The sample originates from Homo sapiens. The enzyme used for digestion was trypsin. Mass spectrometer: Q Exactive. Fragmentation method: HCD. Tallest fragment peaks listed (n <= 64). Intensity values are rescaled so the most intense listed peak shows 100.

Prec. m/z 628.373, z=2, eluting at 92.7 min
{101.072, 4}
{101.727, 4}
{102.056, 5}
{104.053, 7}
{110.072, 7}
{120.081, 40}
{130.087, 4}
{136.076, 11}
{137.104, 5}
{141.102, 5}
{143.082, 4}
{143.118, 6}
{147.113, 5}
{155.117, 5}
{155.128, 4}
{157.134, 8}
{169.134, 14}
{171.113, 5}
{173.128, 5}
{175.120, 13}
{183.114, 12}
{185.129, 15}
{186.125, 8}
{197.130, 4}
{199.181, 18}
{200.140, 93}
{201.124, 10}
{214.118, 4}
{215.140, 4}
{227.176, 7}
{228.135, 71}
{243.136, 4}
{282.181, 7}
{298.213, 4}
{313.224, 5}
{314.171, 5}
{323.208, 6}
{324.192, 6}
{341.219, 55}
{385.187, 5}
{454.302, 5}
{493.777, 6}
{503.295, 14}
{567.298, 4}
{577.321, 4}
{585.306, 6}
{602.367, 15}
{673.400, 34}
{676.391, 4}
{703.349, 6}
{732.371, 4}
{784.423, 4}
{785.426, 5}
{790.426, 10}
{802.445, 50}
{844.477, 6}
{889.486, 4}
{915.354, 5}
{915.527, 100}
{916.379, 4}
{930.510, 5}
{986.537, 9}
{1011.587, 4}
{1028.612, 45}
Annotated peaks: 102.056 (E immonium), 143.118 (int. AV-28), 171.113 (int. AV), 173.128 (int. VT-28), 175.120 (y1), 183.114 (int. VT-18), 199.181 (int. LI-28), 200.140 (a2), 201.124 (int. VT), 215.140 (int. IE-28), 227.176 (int. LI), 228.135 (b2), 243.136 (int. IE), 313.224 (a3), 314.171 (int. IEA), 323.208 (b3-18), 324.192 (b3-17), 341.219 (b3), 454.302 (b4), 503.295 (y4), 602.367 (y5), 673.400 (y6), 802.445 (y7), 915.527 (y8), 1011.587 (y9-17), 1028.612 (y9)
Proposed peptide: NLIIEAVTNLR
Confidence: near certain
Also possible: nothing close
Modifications: none | Share of listed intensity explained: 70% | Protein match: General transcription factor 3C polypeptide 1 (GTF3C1, Q12789) | Organism: Homo sapiens | Measured neutral mass: 1254.731 Da